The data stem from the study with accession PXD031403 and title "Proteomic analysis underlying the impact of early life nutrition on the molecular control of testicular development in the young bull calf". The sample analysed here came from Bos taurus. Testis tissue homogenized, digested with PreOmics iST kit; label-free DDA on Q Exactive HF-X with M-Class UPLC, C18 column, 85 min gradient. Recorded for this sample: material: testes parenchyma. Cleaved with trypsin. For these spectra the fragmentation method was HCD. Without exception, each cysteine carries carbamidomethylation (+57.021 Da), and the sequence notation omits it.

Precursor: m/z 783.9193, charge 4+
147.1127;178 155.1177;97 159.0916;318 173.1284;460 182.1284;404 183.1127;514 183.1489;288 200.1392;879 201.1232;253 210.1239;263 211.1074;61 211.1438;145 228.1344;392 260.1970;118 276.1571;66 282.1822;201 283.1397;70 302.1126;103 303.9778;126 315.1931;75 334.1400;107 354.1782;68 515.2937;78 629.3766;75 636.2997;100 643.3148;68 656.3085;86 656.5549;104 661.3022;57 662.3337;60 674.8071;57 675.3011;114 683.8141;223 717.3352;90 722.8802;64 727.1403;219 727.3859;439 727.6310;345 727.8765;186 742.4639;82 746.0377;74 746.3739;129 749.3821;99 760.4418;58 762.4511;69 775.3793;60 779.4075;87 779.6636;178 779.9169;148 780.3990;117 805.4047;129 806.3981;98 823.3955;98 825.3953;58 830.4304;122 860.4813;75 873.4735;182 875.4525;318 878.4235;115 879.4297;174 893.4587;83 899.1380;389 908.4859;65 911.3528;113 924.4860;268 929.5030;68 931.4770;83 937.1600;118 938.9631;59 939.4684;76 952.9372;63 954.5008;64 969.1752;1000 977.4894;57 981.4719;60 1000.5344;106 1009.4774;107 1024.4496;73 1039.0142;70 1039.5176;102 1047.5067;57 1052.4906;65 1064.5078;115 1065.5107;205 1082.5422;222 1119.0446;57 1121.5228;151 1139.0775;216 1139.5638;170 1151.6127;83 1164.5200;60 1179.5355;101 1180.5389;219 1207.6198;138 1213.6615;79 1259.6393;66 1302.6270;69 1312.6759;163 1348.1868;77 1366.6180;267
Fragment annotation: 147.1127 [y1 +K], 276.1571 [y2 +E], 515.2937 [y9^2], 873.4735 [y16^2], 1039.0142 [y19^2 +SED], 1082.5422 [y20^2 +S], 1139.0775 [y21^2 +L], 1207.6198 [y22^2 +H], 805.4047 [y22^3], 1312.6759 [y24^2 +PL], 875.4525 [y24^3], 1348.1868 [y25^2 +A], 899.1380 [y25^3], 969.1752 [y27^3 +PI], 228.1344 [b2 +QV], 722.8802 [b14^2], 210.1239 [b2-18], 211.1074 [b2-17], 893.4587 [b17-17^2], 200.1392 [a2], 779.4075 [prec-18^4], 779.6636 [prec-17^4], 282.1822 [internal PIA], 629.3766 [internal PIAPLH], 779.9169 [prec-17^4 iso1], 1039.5176 [y19^2 iso1]
Suggested sequence: QVPIAPLHLSSEDGSDRLSTPELTSLLEK
Assignment confidence: 90%
Lower-ranked matches: -
Mods: none | Calculated mass: 3131.6350 Da | Precursor error: +4.2 ppm | Intensity explained: 37%